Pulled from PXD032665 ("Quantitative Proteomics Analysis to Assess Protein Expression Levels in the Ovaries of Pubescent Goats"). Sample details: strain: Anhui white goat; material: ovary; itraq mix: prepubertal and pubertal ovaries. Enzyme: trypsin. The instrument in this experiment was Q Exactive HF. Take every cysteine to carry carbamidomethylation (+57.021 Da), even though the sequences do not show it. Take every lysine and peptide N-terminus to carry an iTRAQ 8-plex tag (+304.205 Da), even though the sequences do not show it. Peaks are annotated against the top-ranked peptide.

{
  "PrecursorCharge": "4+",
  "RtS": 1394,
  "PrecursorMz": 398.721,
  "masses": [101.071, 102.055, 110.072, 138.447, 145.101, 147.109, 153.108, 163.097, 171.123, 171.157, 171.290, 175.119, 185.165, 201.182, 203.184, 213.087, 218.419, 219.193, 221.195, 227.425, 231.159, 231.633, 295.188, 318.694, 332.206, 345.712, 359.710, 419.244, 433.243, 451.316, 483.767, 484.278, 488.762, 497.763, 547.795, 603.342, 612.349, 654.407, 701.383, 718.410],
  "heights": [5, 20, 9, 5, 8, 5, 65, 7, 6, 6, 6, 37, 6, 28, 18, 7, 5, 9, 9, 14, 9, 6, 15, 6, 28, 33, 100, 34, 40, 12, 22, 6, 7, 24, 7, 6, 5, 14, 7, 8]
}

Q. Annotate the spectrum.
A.
451.32: y1
231.16: b1(2+)
295.19: b2(2+)
718.41: b3
359.71: b3(2+)
433.24: b4(2+)
497.76: b5(2+)
701.38: b3-NH3
488.76: b5-H2O(2+)
101.07: immonium Q
102.06: immonium E

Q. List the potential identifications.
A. RQEFEM(+15.99)K
Probability correct: 99%

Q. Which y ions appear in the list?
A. y1.

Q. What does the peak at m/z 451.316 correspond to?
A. You are looking at y1 at m/z 451.316, which corresponds to the last residue (K), charge 1+.